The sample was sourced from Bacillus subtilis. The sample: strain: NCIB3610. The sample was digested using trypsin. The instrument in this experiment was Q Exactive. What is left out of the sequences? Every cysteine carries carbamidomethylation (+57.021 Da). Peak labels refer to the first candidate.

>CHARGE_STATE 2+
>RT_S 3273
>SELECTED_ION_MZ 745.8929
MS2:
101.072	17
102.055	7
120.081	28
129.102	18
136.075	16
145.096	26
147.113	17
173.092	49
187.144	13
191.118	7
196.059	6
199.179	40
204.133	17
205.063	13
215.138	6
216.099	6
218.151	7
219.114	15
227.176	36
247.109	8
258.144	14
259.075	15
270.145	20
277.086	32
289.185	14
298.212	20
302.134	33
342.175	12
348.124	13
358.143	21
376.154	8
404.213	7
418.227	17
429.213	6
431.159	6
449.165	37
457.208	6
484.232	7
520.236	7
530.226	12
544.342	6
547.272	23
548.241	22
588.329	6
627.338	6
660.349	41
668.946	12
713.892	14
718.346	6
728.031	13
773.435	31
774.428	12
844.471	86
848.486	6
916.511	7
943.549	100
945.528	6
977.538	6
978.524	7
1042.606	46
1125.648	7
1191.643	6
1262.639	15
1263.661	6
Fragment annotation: 147.113 y1 | 218.151 y2 | 289.185 y3 | 418.227 y4 | 547.272 y5 | 660.349 y6 | 773.435 y7 | 844.471 y8 | 943.549 y9 | 1042.606 y10 | 173.092 b2 | 302.134 b3 | 449.165 b4 | 548.241 b5 | 718.346 b7 | 129.102 y1-H2O | 1125.648 y11-CH4SO | 431.159 b4-H2O | 530.226 b5-H2O | 145.096 a2 | 713.892 precursor-CH4SO^2 | 199.179 int(II-CO) | 219.114 int(M[Oxidation]V-CO) | 227.176 int(II) | 247.109 int(M[Oxidation]V) | 259.075 int(EM[Oxidation]-H2O) | 277.086 int(EM[Oxidation]) | 298.212 int(AII) | 348.124 int(AEM[Oxidation]) | 358.143 int(EM[Oxidation]V-H2O) | 376.154 int(EM[Oxidation]V) | 102.055 imm. E
Best match: TAEM[Oxidation]VVAIIEEAAK
Confidence in the match: secure
Theoretical neutral mass: 1489.7698 Da | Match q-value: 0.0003 | Protein's organism: Bacillus subtilis | Stretches of unproven order: T1-A2